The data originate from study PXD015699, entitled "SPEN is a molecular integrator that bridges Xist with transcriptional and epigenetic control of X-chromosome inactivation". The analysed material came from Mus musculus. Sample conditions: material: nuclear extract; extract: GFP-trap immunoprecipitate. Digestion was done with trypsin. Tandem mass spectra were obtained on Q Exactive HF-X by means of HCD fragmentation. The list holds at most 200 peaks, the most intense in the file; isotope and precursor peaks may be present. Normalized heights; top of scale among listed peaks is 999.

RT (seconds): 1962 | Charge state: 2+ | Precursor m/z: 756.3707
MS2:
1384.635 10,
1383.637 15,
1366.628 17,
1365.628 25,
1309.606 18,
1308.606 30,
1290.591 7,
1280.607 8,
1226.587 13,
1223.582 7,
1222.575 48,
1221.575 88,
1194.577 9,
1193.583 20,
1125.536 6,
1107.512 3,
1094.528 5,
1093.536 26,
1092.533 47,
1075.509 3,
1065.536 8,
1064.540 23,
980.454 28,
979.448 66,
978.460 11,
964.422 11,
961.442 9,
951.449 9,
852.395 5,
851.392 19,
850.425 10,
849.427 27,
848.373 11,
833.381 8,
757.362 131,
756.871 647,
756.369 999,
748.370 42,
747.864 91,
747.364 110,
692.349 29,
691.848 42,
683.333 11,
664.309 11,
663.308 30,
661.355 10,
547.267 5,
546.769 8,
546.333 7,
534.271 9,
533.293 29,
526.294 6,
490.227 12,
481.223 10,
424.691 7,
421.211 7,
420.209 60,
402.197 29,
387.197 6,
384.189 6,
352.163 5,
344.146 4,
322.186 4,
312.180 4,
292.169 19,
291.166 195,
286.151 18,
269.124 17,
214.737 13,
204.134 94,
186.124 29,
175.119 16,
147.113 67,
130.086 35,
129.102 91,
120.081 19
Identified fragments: y1 at 147.113 | y2 at 204.134 | y3 at 291.166 | y4 at 420.209 | y5 at 533.293 | y6 at 661.355 | y8 at 849.427 | y10 at 1125.536 | y11 at 1226.587 | y12^2 at 691.848 | b2 at 286.151 | b3 at 387.197 | b4 at 534.271 | b5 at 663.308 | b7 at 851.392 | b8 at 979.448 | b8^2 at 490.227 | b9 at 1092.533 | b9^2 at 546.769 | b10 at 1221.575 | b11 at 1308.606 | b12 at 1365.628 | y1-H2O at 129.102 | y1-NH3 at 130.086 | y2-H2O at 186.124 | y4-H2O at 402.197 | y12-NH3^2 at 683.333 | b2-NH3 at 269.124 | b7-H2O at 833.381 | b8-H2O at 961.442 | b8-H2O^2 at 481.223 | b9-NH3 at 1075.509 | b11-H2O at 1290.591 | a8 at 951.449 | a9 at 1064.540 | a10 at 1193.583 | a11 at 1280.607 | prec-H2O^2 at 747.364 | prec^2 at 756.369 | imm(F) at 120.081 | y3+i at 292.169 | y4+i at 421.211 | b9^2+i at 547.267 | b5+i at 664.309 | y12^2+i at 692.349 | prec-H2O^2+i at 747.864 | prec-H2O^2+2i at 748.370 | prec^2+i at 756.871 | y8+i at 850.425 | b7+i at 852.395 | b8+i at 980.454 | a9+i at 1065.536 | b9+i at 1093.536 | a10+i at 1194.577 | b10+i at 1222.575 | b10+2i at 1223.582 | b11+i at 1309.606 | b12+i at 1366.628
Top candidate: ERTFETSQLESGK
Reliability: 99%
Competing matches: none in contention
PTMs: none
Formula: C63H102N18O25
Matched intensity: 93%
Bonds covered: 11 of 12
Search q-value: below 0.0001
From protein: Zinc finger CCCH domain-containing protein 13 (Zc3h13, E9Q784)
Residues: 1437-1449
Stretches of unproven order: T6-S7